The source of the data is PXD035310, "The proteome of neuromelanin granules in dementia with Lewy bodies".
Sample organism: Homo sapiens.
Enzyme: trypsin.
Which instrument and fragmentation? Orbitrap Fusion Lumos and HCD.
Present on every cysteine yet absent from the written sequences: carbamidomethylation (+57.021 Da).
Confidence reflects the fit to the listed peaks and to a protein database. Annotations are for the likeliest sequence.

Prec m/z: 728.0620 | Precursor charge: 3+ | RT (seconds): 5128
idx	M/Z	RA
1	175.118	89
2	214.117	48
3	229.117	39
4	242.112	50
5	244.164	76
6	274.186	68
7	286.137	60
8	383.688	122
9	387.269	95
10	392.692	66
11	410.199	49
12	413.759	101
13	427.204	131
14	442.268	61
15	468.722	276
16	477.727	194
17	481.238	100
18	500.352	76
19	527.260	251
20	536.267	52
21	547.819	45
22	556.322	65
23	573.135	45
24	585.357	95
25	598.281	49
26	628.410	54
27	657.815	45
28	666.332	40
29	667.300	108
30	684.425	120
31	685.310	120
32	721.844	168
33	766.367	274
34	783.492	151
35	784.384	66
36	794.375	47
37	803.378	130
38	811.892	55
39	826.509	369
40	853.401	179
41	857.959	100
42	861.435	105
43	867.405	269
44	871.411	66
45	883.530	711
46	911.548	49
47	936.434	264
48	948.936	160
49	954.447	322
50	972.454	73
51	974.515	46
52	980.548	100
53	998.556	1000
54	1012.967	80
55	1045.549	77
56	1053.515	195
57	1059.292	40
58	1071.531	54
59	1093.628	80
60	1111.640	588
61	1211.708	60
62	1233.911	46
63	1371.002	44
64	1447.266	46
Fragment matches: none made
Matches: no peptide assigned